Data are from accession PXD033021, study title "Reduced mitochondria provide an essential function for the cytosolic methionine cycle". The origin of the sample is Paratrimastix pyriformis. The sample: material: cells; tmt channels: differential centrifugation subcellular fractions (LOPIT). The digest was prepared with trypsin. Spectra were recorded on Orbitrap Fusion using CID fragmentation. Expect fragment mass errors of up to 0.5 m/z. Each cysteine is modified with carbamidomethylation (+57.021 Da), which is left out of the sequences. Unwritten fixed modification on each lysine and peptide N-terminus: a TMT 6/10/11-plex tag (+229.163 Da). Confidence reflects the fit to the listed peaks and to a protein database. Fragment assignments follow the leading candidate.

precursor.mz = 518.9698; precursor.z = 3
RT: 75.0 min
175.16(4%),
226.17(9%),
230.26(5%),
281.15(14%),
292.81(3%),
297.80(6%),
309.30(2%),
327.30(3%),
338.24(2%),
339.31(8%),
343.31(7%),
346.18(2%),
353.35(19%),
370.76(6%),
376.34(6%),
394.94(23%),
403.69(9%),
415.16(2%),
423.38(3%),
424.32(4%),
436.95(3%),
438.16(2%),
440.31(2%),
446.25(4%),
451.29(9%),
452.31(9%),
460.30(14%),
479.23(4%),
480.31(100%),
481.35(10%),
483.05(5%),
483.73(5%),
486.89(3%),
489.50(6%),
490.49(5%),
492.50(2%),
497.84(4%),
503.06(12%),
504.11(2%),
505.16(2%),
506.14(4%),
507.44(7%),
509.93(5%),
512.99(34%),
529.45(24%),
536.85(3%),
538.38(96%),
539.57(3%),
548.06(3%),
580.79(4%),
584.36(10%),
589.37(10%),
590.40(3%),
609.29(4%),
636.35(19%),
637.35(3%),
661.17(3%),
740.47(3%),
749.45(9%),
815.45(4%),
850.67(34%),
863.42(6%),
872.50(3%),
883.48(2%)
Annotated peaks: {"175.16": "y1 +R", "338.24": "y2 +Y", "636.35": "y5 +IQG", "749.45": "y6 +I", "850.67": "y7 +T", "538.38": "y9 2+ +PQ", "343.31": "b1 +L", "480.31": "b2 +H", "353.35": "b4 2+ +PQ", "403.69": "b5 2+ +T", "460.30": "b6 2+ +I", "529.45": "y9-H2O 2+", "394.94": "b5-H2O 2+", "451.29": "b6-H2O 2+", "452.31": "a2", "512.99": "p-H2O 3+", "481.35": "b2 13C", "637.35": "y5 13C"}
Candidate: LHPQTIIQGYR, high
Modified residues: only the fixed ones
Chemical formula: C68[13C]4H116N19[15N]O18
Monoisotopic mass: 1553.8881 Da
Cleavages seen: 7 of 10
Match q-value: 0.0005
Protein: CCT-beta (PAPYR_4665, A0ABQ8UPV6)
Measured neutral mass: 1553.888 Da
Order not fixed by the main ion series: P3-Q4, I7-G9